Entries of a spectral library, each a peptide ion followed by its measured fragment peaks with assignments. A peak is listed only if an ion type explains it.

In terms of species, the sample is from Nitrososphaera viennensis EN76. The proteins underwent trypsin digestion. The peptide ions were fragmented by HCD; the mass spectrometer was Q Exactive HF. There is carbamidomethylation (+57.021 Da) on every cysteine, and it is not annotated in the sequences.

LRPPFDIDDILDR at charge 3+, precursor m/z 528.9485
1069.531 208 b9+
974.476 69 y8+
859.449 72 y7+
839.473 46 b7+
746.365 740 y6+
726.391 999 b6+
685.319 96 internal PPFDID
658.328 62 y11++
631.338 388 y5+
611.366 85 b5+
583.372 80 a5+
516.312 318 y4+
457.208 128 internal PPFD
420.241 86 b7++
403.228 423 y3+
386.199 44 y3-NH3+
367.245 80 b3+
363.699 56 b6++
344.145 77 internal DID
290.145 93 y2+
273.118 57 y2-NH3+
270.192 235 b2+
253.165 377 b2-NH3+
229.118 126 internal DI
201.123 133 internal DI-CO
175.118 243 y1+
120.080 50 immonium F
Reliability: secure, 99%

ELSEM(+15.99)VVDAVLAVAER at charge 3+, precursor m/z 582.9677
990.444 211 b9+
943.516 221 y9+
705.313 181 b6+
687.302 105 b6-H2O+
658.386 841 y6+
588.234 137 b5-H2O+
545.302 999 y5+
474.264 636 y4+
375.198 331 y3+
286.139 108 internal VDA
185.128 138 internal LA
175.119 236 y1+
Reliability: secure, 99%